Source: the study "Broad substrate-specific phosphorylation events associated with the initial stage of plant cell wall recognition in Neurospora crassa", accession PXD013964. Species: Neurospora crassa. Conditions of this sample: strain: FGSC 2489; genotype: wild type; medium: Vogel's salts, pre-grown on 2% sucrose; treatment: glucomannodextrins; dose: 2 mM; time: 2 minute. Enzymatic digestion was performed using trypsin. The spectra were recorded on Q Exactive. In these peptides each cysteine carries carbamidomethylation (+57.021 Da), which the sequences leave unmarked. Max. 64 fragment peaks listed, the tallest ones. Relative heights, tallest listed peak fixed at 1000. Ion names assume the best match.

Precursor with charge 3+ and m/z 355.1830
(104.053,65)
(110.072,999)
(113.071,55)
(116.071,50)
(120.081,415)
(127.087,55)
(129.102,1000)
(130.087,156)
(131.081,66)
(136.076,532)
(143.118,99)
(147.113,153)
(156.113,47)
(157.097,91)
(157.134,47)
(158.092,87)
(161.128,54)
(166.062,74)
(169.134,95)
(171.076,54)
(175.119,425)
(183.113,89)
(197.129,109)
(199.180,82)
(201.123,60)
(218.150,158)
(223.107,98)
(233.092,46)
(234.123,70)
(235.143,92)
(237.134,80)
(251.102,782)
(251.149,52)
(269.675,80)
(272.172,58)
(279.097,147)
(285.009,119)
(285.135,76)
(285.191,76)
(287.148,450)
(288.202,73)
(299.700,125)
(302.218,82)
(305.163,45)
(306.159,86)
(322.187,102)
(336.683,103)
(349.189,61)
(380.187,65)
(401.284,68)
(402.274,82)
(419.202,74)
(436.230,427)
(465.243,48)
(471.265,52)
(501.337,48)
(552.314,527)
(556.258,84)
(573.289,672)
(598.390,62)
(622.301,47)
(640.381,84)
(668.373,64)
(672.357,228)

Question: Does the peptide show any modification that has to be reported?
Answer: No, there is none to report.

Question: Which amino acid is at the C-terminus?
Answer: That is arginine (R).

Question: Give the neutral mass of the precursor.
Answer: That works out to 1062.527 Da: (m/z − 1.00728) × 3.

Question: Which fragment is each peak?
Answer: 110.072: H immonium, 251.102: DY-CO internal, 573.289: y4, 136.076: Y immonium, 287.148: y4++, 436.230: y3, 175.119: y1, 120.081: F immonium, 672.357: y5, 279.097: DY internal, 336.683: y5++, 322.187: y2, 158.092: y1-NH3, 556.258: y4-NH3, 237.134: VH internal, 419.202: y3-NH3, 201.123: a2, 305.163: y2-NH3

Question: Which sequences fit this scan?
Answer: LDYVHNFR (99%)

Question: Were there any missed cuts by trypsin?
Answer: Zero.